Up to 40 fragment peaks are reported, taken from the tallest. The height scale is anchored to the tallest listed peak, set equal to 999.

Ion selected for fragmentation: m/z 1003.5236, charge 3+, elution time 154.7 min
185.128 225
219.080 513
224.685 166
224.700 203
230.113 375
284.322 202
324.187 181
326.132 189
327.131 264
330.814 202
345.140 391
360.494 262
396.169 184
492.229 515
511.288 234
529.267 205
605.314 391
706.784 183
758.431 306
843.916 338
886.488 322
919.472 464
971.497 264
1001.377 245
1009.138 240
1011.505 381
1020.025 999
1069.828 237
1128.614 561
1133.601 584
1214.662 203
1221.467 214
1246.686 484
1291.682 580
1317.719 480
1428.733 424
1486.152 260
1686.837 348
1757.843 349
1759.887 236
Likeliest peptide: LATQDTQLVPAIASGNHYELQGWQIVR
Conf.: 90%
Mods: none; Elemental formula: C134H210N38O41; Calculated mass: 3007.5516 Da; Precursor mass error: -0.9 ppm; Cleavages seen: 10 of 26; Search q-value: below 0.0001; Protein's organism: Chlorobaculum tepidum; Neutral mass: 3007.549 Da
Fragment matches:
b2: 185.128
TQD-H2O internal: 327.131
TQD internal: 345.140
b5: 529.267
y6: 758.431
y14²⁺: 843.916
y7: 886.488
y17²⁺: 971.497
y18-NH3²⁺: 1011.505
y18²⁺: 1020.025
y9: 1128.614
y10: 1291.682
y11: 1428.733
y14: 1686.837
Looks chimeric with: AM(+15.99)LEDIAILTGGTVISEEK (2+, m/z 1003.52): b2 219.080, y4 492.229, y5 605.314, y9 919.472, y11 1133.601, y12 1246.686, y13 1317.719

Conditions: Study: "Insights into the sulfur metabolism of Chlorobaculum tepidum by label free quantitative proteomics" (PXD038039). The sample was obtained from Chlorobaculum tepidum TLS. Conditions of this sample: material: whole cell lysate; time: 40 hours post incubation. Protein digestion was performed with trypsin. Ion dissociation was performed by HCD.